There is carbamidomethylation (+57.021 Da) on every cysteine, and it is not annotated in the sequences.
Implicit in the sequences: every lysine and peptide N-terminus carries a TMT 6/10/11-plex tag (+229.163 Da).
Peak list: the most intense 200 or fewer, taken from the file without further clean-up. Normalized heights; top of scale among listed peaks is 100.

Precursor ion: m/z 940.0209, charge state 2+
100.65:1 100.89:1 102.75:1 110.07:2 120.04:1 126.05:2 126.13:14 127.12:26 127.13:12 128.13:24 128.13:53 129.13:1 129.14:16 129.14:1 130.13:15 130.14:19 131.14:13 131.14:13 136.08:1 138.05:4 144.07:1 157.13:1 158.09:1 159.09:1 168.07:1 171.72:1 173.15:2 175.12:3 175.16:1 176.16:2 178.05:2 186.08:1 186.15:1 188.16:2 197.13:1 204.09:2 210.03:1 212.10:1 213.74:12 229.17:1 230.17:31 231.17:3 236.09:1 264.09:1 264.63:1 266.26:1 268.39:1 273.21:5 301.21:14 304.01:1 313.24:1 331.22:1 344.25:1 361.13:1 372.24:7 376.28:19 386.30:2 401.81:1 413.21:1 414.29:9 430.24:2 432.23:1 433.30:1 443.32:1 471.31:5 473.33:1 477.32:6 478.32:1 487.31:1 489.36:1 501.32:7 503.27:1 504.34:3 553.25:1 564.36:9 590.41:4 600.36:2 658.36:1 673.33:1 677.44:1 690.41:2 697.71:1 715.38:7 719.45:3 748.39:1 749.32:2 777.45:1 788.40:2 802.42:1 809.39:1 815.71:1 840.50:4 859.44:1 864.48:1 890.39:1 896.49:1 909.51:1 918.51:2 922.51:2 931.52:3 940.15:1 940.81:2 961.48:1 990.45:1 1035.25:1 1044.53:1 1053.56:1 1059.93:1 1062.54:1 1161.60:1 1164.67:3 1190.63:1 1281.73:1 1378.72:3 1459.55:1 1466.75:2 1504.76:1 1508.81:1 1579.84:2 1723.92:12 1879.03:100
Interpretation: AAVEDSGTTVETIK (confidence 0.98)
Mods: only the fixed ones | Share of listed intensity explained: 73% | Cleavages seen: 11 of 13 | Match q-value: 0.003 | Taxon: Homo sapiens | Precursor neutral mass: 1878.027 Da
Matched peaks: 376.28 = y1 +K | 489.36 = y2 +I | 590.41 = y3 +T | 719.45 = y4 +E | 1164.67 = y9 | 301.21 = b1 +A | 372.24 = b2 +A | 471.31 = b3 +V | 600.36 = b4 +E | 715.38 = b5 +D | 802.42 = b6 +S | 859.44 = b7 +G | 273.21 = a1 | 344.25 = a2 | 443.32 = a3 | 931.52 = prec-NH3²⁺ | 1879.03 = prec | 361.13 = int(DSGT) | 230.17 = tag ion | 126.13 = reporter ion | 127.12 = reporter ion | 127.13 = reporter ion | 128.13 = reporter ion | 128.13 = reporter ion | 129.13 = reporter ion | 129.14 = reporter ion | 129.14 = reporter ion | 130.13 = reporter ion | 130.14 = reporter ion | 131.14 = reporter ion | 131.14 = reporter ion | 231.17 = tag ion+i

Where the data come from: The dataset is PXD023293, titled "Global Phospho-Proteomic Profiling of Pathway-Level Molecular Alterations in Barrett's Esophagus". organism=Homo sapiens. Conditions of this sample: material: esophageal biopsy; multiplexed: Barrett's esophagus, paired adjacent normal and non-Barrett's control biopsies. Enzymatic digestion was performed using trypsin. Spectrometer: Q Exactive HF-X. Fragment peaks have been charge-reduced to 1+ wherever their charge could be determined.